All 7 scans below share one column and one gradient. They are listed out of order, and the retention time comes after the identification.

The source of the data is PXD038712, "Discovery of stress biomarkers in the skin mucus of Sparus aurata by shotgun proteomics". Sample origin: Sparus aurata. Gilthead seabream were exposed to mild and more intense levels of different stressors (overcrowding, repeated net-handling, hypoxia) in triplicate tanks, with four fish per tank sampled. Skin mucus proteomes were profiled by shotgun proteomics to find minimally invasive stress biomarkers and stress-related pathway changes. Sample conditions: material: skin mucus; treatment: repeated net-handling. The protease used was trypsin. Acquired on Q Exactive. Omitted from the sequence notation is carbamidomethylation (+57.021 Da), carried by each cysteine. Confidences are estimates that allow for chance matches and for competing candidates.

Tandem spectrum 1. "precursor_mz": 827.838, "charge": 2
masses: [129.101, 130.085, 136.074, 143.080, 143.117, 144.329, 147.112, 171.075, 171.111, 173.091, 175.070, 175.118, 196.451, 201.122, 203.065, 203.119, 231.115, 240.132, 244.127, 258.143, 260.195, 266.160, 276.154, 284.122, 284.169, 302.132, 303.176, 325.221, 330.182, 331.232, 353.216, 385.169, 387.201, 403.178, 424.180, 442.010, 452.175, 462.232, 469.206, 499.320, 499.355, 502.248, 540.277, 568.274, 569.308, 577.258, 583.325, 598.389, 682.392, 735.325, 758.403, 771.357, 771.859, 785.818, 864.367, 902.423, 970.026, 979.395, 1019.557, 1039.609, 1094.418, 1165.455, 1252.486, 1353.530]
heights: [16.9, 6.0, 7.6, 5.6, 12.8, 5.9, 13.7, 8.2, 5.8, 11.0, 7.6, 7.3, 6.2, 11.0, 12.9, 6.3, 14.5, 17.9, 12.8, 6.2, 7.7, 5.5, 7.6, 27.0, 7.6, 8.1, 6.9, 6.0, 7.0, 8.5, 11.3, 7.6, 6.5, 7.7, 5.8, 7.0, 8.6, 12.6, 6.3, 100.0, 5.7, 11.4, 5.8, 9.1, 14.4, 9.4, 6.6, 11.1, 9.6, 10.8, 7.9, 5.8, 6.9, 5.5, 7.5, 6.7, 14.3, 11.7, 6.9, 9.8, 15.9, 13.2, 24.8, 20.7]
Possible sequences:
1) DSVTSADDESADWEK: near certain
Peak annotations: 147.112 (y1+), 276.154 (y2+), 462.232 (y3+), 577.258 (y4+), 735.325 (y6+), 864.367 (y7+), 979.395 (y8+), 1094.418 (y9+), 1165.455 (y10+), 1252.486 (y11+), 1353.530 (y12+), 203.065 (b2+), 302.132 (b3+), 403.178 (b4+), 129.101 (y1-H2O+), 130.085 (y1-NH3+), 258.143 (y2-H2O+), 284.122 (b3-H2O+), 385.169 (b4-H2O+), 175.070 (a2+)
Recorded at 56.0 min

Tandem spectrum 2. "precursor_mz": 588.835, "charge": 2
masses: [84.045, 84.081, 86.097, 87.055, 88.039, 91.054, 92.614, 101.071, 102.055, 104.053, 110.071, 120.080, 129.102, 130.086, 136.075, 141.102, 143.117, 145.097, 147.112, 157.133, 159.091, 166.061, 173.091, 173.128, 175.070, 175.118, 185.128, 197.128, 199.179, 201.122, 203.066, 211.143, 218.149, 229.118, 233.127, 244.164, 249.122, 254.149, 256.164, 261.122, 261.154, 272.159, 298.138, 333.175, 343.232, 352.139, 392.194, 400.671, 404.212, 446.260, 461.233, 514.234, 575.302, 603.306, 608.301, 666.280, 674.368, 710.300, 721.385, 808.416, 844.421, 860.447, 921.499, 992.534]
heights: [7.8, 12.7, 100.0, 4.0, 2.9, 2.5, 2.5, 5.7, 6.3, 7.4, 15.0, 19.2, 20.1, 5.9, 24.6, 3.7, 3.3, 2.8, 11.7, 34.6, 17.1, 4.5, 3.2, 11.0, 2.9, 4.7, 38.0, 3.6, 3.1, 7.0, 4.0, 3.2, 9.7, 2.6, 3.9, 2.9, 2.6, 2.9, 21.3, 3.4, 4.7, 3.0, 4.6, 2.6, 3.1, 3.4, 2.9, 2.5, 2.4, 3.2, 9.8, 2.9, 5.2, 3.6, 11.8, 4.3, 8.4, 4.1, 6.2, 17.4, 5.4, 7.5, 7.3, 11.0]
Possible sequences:
1) ALALSLFGGEAK: near certain
Peak annotations: 147.112 (y1+), 218.149 (y2+), 404.212 (y4+), 461.233 (y5+), 608.301 (y6+), 721.385 (y7+), 808.416 (y8+), 921.499 (y9+), 992.534 (y10+), 185.128 (b2+), 256.164 (b3+), 129.102 (y1-H2O+), 130.086 (y1-NH3+), 201.122 (y2-NH3+), 157.133 (a2+), 254.149 (int(ALS-H2O)), 272.159 (int(ALS)), 84.045 (immonium E-H2O), 84.081 (immonium K-NH3), 86.097 (immonium L/I), 102.055 (immonium E), 120.080 (immonium F)
Recorded at 115.0 min

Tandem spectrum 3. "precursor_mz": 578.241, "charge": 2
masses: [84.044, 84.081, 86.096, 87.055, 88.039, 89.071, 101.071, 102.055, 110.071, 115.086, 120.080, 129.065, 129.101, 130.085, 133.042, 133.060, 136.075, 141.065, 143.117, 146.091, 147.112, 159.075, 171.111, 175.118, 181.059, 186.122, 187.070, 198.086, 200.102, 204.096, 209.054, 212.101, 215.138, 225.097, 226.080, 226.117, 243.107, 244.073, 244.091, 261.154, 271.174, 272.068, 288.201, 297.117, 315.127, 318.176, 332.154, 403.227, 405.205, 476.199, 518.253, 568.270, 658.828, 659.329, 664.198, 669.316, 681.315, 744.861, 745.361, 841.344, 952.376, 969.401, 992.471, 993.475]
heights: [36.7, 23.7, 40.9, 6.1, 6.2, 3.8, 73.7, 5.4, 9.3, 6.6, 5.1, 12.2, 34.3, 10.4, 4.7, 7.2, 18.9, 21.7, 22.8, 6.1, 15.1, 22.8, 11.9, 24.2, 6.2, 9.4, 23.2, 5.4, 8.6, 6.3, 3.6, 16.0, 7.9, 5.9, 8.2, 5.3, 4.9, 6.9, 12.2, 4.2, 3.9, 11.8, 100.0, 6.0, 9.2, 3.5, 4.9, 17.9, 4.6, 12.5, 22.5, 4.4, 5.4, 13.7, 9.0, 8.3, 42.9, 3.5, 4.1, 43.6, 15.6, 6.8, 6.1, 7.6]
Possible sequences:
1) ADQCYDDIR: near certain
Peak annotations: 175.118 (y1+), 288.201 (y2+), 403.227 (y3+), 518.253 (y4+), 681.315 (y5+), 841.344 (y6+), 969.401 (y7+), 187.070 (b2+), 315.127 (b3+), 271.174 (y2-NH3+), 332.154 (y5-H2O++), 952.376 (y7-NH3+), 476.199 (y7-H2O++), 297.117 (b3-H2O+), 159.075 (a2+), 244.091 (int(DQ)), 84.044 (immonium Q-NH3), 86.096 (immonium L/I), 88.039 (immonium D), 101.071 (immonium Q), 133.042 (immonium C(cam)), 136.075 (immonium Y)
Another precursor seems to contribute: VAQNPNISHVTYSGNK, 3+, precursor 576.96. Ions: 147.112 (y1+), 171.111 (b2+), 261.154 (y2+), 318.176 (y3+), 405.205 (y4+), 568.270 (y5+), 669.316 (y6+), 992.471 (y9+)
Recorded at 31.6 min

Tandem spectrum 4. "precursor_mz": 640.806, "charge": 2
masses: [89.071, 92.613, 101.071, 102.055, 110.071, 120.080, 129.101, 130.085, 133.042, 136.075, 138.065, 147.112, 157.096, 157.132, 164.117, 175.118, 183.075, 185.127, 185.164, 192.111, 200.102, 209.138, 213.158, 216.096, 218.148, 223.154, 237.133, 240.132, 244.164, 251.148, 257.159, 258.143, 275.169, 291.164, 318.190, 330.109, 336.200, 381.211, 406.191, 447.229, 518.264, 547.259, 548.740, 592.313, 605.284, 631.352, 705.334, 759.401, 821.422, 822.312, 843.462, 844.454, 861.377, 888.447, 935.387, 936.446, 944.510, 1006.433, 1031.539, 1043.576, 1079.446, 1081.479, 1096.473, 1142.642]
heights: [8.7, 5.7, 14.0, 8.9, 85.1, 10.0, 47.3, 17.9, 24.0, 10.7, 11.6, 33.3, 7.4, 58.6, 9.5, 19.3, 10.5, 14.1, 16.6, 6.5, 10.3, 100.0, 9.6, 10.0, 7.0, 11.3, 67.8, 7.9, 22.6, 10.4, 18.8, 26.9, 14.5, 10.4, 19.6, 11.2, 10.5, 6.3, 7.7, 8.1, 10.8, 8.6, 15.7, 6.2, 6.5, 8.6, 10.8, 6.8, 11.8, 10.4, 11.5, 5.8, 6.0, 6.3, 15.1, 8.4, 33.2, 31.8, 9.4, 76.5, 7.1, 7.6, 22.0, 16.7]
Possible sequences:
1) ALCDFRQDQK: near certain
Peak annotations: 147.112 (y1+), 275.169 (y2+), 821.422 (y6+), 936.446 (y7+), 1096.473 (y8+), 548.740 (y8++), 605.284 (y9++), 185.127 (b2+), 1006.433 (b8+), 129.101 (y1-H2O+), 130.085 (y1-NH3+), 257.159 (y2-H2O+), 258.143 (y2-NH3+), 1079.446 (y8-NH3+), 157.132 (a2+), 547.259 (int(DFRQ)), 101.071 (immonium Q), 120.080 (immonium F), 133.042 (immonium C(cam))
Another precursor seems to contribute: HVVTNEVVVQR, 2+, precursor 640.36. Ions: 175.118 (y1+), 237.133 (b2+), 336.200 (b3+), 843.462 (y7+), 944.510 (y8+), 1043.576 (y9+), 1142.642 (y10+)
Recorded at 30.2 min

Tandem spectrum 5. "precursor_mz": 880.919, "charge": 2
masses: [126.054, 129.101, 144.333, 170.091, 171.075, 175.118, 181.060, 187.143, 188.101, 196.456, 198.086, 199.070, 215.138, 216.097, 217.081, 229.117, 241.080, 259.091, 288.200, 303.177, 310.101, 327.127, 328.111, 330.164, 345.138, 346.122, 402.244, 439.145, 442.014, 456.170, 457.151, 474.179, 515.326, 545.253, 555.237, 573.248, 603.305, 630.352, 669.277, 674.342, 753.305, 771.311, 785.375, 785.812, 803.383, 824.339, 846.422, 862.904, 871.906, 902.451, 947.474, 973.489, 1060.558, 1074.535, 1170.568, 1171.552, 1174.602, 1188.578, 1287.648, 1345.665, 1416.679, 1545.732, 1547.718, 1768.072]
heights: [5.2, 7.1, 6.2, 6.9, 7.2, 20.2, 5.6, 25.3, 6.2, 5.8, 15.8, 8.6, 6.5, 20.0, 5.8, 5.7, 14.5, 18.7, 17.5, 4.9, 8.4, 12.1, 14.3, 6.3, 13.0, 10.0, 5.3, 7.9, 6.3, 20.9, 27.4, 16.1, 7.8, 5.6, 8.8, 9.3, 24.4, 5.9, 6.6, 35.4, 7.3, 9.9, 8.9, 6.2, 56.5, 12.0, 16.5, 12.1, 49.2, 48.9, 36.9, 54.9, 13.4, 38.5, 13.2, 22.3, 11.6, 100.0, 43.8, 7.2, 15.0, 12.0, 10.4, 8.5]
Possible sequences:
1) QSEEVNTAVEAGEEIR: near certain
Peak annotations: 175.118 (y1+), 288.200 (y2+), 603.305 (y5+), 674.342 (y6+), 803.383 (y7+), 902.451 (y8+), 973.489 (y9+), 1074.535 (y10+), 1188.578 (y11+), 1287.648 (y12+), 1416.679 (y13+), 1545.732 (y14+), 216.097 (b2+), 345.138 (b3+), 474.179 (b4+), 573.248 (b5+), 785.375 (y7-H2O+), 1170.568 (y11-H2O+), 1171.552 (y11-NH3+), 198.086 (b2-H2O+), 199.070 (b2-NH3+), 327.127 (b3-H2O+), 328.111 (b3-NH3+), 456.170 (b4-H2O+), 457.151 (b4-NH3+), 555.237 (b5-H2O+), 669.277 (b6-H2O+), 771.311 (b7-NH3+), 188.101 (a2+), 545.253 (a5+), 871.906 (precursor-H2O++), 217.081 (int(SE)), 229.117 (int(EV)), 241.080 (int(EE-H2O)), 259.091 (int(EE)), 346.122 (int(SEE))
Another precursor seems to contribute: TIDSGNNLTTDDIVQR, 2+, precursor 881.44. Ions: 215.138 (b2+), 303.177 (y2+), 330.164 (b3+), 402.244 (y3+), 515.326 (y4+), 630.352 (y5+), 846.422 (y7+), 947.474 (y8+), 1060.558 (y9+), 1174.602 (y10+), 1345.665 (y12+), 1547.718 (y14+)
Recorded at 67.9 min

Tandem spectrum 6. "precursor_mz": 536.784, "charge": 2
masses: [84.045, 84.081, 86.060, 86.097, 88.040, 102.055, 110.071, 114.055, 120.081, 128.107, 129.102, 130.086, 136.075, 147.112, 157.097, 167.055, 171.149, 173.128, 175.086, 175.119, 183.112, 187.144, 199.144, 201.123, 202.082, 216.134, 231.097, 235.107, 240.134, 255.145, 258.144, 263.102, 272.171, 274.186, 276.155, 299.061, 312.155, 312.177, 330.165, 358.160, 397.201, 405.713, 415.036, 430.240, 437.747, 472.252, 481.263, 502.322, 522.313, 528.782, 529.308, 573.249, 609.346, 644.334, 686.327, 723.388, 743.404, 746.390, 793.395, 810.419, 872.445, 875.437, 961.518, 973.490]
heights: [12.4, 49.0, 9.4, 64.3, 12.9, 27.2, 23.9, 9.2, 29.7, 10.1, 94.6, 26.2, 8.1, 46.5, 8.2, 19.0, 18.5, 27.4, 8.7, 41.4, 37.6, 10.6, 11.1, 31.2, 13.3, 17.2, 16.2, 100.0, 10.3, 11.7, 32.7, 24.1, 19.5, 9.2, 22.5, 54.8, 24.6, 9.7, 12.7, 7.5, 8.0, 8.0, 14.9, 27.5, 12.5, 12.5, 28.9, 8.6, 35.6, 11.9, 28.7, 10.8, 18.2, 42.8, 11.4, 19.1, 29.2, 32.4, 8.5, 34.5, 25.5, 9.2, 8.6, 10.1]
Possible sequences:
1) VTEVDVSAPR: near certain
Peak annotations: 175.119 (y1+), 272.171 (y2+), 430.240 (y4+), 529.308 (y5+), 644.334 (y6+), 743.404 (y7+), 872.445 (y8+), 973.490 (y9+), 201.123 (b2+), 330.165 (b3+), 255.145 (y2-NH3+), 183.112 (b2-H2O+), 312.155 (b3-H2O+), 173.128 (a2+), 240.134 (int(VSA-H2O)), 258.144 (int(VSA)), 84.045 (immonium E-H2O), 88.040 (immonium D), 102.055 (immonium E)
Recorded at 35.0 min

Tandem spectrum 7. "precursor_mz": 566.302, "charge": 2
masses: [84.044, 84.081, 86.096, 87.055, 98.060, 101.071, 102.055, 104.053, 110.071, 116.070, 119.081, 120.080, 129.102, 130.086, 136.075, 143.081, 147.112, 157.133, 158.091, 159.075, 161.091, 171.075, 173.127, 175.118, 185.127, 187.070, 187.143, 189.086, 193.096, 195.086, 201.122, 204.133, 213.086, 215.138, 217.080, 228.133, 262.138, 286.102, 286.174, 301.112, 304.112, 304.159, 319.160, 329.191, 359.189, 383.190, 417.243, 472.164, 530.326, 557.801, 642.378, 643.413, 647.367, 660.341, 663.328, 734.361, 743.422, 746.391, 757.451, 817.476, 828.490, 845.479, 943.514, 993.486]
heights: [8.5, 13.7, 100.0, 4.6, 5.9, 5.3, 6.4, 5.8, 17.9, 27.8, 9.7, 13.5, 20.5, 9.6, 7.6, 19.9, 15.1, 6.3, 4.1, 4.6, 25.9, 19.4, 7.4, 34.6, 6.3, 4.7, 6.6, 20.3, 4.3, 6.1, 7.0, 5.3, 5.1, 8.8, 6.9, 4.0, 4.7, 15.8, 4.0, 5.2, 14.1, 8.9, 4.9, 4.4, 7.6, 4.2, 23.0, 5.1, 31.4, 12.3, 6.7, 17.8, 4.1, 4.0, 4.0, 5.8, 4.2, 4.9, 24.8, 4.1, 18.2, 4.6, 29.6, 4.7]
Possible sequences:
1) STDANLILER: near certain
Peak annotations: 175.118 (y1+), 304.159 (y2+), 417.243 (y3+), 530.326 (y4+), 643.413 (y5+), 757.451 (y6+), 828.490 (y7+), 943.514 (y8+), 189.086 (b2+), 304.112 (b3+), 158.091 (y1-NH3+), 171.075 (b2-H2O+), 286.102 (b3-H2O+), 472.164 (b5-NH3+), 161.091 (a2+), 159.075 (int(DA-CO)), 187.070 (int(DA)), 217.080 (int(TD)), 228.133 (int(NL)), 301.112 (int(DAN)), 84.044 (immonium E-H2O), 86.096 (immonium L/I), 87.055 (immonium N), 102.055 (immonium E)
Recorded at 60.7 min